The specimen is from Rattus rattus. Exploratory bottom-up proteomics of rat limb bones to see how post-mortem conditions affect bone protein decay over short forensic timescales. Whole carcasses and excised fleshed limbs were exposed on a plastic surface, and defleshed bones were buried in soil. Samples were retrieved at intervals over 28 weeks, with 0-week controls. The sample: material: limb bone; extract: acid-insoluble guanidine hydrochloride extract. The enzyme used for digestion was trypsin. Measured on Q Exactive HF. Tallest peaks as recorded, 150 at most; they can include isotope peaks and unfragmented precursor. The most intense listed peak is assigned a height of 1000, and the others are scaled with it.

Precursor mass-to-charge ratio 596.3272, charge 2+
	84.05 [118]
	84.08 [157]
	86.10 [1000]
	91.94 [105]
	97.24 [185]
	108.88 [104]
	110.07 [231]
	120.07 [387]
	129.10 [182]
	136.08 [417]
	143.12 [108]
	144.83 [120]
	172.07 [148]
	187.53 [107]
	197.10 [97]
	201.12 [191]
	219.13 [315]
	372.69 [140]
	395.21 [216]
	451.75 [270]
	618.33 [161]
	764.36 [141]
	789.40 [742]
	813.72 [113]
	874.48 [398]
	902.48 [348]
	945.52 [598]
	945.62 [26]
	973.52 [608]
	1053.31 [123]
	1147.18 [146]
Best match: GRLYQGNLAVT, 99%
Monoisotopic mass: 1190.6408 Da
Precursor error: -0.8 ppm
Explained intensity: 70%
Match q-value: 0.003
Measured neutral mass: 1190.640 Da
Order not shown by the fragments: G1-Q5, G6-N7
Annotated peaks: 84.05 -> Imm-Q-NH3, 86.10 -> Imm-L/I, 120.07 -> y1, 136.08 -> Imm-Y, 172.07 -> internal GN, 197.10 -> b2-NH3, 201.12 -> y2-H2O, 219.13 -> y2, 395.21 -> b7++, 451.75 -> b8++, 618.33 -> b5, 789.40 -> b7, 902.48 -> b8, 945.52 -> a9, 973.52 -> b9